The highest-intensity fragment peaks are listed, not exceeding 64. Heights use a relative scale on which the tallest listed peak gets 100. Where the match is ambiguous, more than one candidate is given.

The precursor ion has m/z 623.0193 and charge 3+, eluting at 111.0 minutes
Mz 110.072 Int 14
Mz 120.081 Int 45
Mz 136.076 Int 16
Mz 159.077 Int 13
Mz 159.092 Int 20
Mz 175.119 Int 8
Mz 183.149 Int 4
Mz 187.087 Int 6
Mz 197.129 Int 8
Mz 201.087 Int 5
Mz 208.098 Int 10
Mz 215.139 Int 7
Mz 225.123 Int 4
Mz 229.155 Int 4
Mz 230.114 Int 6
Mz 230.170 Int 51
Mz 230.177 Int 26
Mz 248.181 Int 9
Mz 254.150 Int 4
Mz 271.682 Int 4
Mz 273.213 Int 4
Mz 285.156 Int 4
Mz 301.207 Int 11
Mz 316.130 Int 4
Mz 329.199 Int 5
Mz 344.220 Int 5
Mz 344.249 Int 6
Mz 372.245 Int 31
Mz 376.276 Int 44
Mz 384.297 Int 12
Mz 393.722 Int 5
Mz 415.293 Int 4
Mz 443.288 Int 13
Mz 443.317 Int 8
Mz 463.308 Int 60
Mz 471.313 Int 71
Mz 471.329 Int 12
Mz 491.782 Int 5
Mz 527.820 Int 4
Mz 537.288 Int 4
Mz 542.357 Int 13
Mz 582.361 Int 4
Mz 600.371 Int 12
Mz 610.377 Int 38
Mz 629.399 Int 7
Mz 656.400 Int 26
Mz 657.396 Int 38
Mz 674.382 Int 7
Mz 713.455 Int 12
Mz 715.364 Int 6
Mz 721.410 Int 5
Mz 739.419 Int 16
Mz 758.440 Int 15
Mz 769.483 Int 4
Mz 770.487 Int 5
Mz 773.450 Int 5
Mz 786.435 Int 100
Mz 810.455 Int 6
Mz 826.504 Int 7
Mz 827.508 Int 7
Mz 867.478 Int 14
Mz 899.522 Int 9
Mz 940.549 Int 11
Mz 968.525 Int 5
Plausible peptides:
1. (+229.16)-AAVWEITGAEFSK(+229.16), 99%
Mods: a TMT 6/10/11-plex tag on the N-terminus and a TMT 6/10/11-plex tag on K13
Calculated mass: 1866.0293 Da
Mass error: +3.6 ppm
Backbone bonds with an ion: 12 of 12
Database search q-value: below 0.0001
Organism: Homo sapiens
Measured neutral mass: 1866.036 Da
Identified fragments: 376.276 is y(1) | 463.308 is y(2) | 610.377 is y(3) | 739.419 is y(4) | 810.455 is y(5) | 867.478 is y(6) | 968.525 is y(7) | 301.207 is b(1) | 372.245 is b(2) | 471.313 is b(3) | 657.396 is b(4) | 786.435 is b(5) | 899.522 is b(6) | 721.410 is y(4)-H2O | 273.213 is a(1) | 344.249 is a(2) | 443.317 is a(3) | 629.399 is a(4) | 758.440 is a(5) | 159.077 is TG internal | 197.129 is IT-H2O internal | 201.087 is AE internal | 215.139 is IT internal | 230.114 is TGA internal | 316.130 is WE internal | 120.081 is imm. F | 159.092 is imm. W | 230.170 is whole tag

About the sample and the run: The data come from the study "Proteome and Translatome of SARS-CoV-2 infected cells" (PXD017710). Derived from Homo sapiens. Human cells were infected with SARS-CoV-2 and their proteome and translatome were profiled at 2, 6, 10 and 24 hours after infection. Samples were multiplexed with TMT labelling, with a bridge channel of control sample, and the pooled multiplex was fractionated by high-pH reversed-phase chromatography. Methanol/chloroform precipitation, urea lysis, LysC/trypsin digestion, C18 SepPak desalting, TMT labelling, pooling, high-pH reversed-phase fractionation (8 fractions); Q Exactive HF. Sample details: run type: fraction series; material: cells; fraction: 6. Digested with trypsin. The fragmentation method was HCD, and the measurements were made on Q Exactive HF.